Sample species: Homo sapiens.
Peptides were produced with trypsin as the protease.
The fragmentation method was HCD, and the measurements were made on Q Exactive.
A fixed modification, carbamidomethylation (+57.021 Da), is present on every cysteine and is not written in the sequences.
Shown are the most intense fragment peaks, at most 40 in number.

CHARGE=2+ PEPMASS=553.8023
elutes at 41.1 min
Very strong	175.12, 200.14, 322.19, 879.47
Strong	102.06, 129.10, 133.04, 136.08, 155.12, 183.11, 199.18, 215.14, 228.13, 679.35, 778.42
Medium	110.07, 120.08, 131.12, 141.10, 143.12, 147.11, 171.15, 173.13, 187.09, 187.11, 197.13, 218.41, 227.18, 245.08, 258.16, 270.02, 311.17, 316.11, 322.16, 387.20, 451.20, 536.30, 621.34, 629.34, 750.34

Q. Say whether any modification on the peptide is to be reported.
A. Yes, it has a diglycine remnant of ubiquitin on K5.

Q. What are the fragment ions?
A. 175.12 [y1], 322.19 [y2], 679.35 [y4], 778.42 [y5], 879.47 [y6], 228.13 [b2], 311.17 [b3-H2O], 200.14 [a2], 197.13 [internal LT-H2O], 215.14 [internal LT], 120.08 [F immonium]

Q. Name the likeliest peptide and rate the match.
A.
- NLTVK(+114.04)DFR - 99%